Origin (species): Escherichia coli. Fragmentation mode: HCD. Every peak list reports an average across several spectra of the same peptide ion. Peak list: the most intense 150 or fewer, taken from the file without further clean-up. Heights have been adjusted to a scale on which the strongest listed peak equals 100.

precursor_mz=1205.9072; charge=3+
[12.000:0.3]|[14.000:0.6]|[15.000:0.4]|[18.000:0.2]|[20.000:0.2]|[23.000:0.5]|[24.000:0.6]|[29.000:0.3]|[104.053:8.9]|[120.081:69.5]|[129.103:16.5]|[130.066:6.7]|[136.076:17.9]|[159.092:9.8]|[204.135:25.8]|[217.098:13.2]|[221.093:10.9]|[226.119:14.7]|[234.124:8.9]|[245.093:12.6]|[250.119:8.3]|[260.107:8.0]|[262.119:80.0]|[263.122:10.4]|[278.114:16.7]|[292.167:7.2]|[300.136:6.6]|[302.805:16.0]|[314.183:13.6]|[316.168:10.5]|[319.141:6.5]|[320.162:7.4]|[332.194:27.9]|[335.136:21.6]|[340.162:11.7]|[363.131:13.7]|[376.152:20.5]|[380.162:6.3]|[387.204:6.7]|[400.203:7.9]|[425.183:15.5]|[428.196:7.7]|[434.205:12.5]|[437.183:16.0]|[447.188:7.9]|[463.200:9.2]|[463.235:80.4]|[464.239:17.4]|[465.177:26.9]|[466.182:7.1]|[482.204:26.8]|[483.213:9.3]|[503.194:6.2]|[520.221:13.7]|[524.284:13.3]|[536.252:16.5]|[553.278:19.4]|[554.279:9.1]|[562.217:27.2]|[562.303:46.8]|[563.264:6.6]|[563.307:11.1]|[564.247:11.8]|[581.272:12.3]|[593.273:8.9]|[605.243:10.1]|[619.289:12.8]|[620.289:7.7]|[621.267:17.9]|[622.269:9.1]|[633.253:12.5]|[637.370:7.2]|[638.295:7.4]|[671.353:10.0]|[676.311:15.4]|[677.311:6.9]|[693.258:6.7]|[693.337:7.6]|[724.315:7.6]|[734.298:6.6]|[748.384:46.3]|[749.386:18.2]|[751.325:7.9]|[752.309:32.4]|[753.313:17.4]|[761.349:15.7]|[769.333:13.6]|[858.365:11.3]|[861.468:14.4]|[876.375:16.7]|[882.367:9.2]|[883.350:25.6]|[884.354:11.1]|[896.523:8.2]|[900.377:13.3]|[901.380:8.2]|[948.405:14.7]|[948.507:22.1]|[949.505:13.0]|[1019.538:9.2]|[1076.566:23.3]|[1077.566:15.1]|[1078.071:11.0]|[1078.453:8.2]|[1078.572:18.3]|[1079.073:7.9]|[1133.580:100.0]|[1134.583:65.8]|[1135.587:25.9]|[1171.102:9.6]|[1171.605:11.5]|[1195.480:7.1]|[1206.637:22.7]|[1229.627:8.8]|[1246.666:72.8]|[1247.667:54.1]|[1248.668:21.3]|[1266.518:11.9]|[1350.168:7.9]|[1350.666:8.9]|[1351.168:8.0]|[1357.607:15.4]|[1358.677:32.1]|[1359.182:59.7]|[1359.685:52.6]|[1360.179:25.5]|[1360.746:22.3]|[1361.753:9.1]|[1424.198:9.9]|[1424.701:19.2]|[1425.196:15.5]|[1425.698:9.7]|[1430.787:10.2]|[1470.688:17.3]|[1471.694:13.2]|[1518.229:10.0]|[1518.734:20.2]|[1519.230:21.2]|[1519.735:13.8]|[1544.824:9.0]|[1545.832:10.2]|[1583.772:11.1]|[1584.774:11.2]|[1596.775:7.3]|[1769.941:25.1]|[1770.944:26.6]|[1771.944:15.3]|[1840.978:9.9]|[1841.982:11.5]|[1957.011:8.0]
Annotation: 204.135 is y2 +GK, 332.194 is y3 +Q, 463.235 is y4 +M, 562.303 is y5 +V, 748.384 is y6 +W, 861.468 is y7 +L, 948.507 is y8 +S, 1019.538 is y9 +A, 1076.566 is y10 +G, 1133.580 is y11 +G, 1246.666 is y12 +I, 1430.787 is y14 +AI, 1544.824 is y15 +N, 1769.941 is y17 +PQ, 1840.978 is y18 +A, 1171.102 is y23^2, 1358.677 is y26^2 +PYD, 1424.198 is y27^2 +M, 1518.229 is y29^2 +GM, 262.119 is b2 +FN, 425.183 is b3 +Y, 482.204 is b4 +G, 581.272 is b5 +V, 638.295 is b6 +G, 769.333 is b7 +M, 900.377 is b8 +M, 129.103 is y1-18, 314.183 is y3-18, 1350.168 is y26-17^2, 245.093 is b2-17, 465.177 is b4-17, 563.264 is b5-18, 564.247 is b5-17, 621.267 is b6-17, 751.325 is b7-18, 752.309 is b7-17, 882.367 is b8-18, 883.350 is b8-17, 234.124 is a2, 553.278 is a5, 221.093 is int YG, 226.119 is int PQ, 250.119 is int NY-28, 260.107 is int MQ, 278.114 is int NY, 320.162 is int YGV, 335.136 is int NYG, 340.162 is int PQN, 376.152 is int PYD, 387.204 is int SLW, 434.205 is int NYGV, 447.188 is int PYDA, 524.284 is int PQNAI, 562.217 is int PYDAD, 633.253 is int PYDADA, 637.370 is int PQNAII, 104.053 is M immonium, 120.081 is F immonium, 136.076 is Y immonium, 159.092 is W immonium, 263.122 is b2 isotope, 464.239 is y4 isotope, 466.182 is b4-17 isotope, 483.213 is b4 isotope, 554.279 is a5 isotope, 563.307 is y5 isotope, 622.269 is b6-17 isotope, 749.386 is y6 isotope, 753.313 is b7-17 isotope, 884.354 is b8-17 isotope, 901.380 is b8 isotope, 949.505 is y8 isotope, 1077.566 is y10 isotope, 1078.572 is y10 2nd isotope, 1134.583 is y11 isotope, 1135.587 is y11 2nd isotope, 1171.605 is y23^2 isotope, 1247.667 is y12 isotope, 1248.668 is y12 2nd isotope, 1350.666 is y26-17^2 isotope, 1351.168 is y26-17^2 2nd isotope, 1359.182 is y26^2 isotope, 1359.685 is y26^2 2nd isotope, 1360.179 is y26^2 3rd isotope, 1424.701 is y27^2 isotope, 1425.196 is y27^2 2nd isotope, 1425.698 is y27^2 3rd isotope, 1518.734 is y29^2 isotope, 1519.230 is y29^2 2nd isotope, 1519.735 is y29^2 3rd isotope, 1545.832 is y15 isotope, 1770.944 is y17 isotope, 1771.944 is y17 2nd isotope, 1841.982 is y18 isotope
Suggested sequence: FNYGVGMMPYDADAKDAPQNAIIGGASLWVMQGK (high)
PTMs: none
Intensity explained: 79%
From protein: sn-glycerol-3-phosphate-binding periplasmic protein UgpB (ugpB, P0AG80)
Organism: Escherichia coli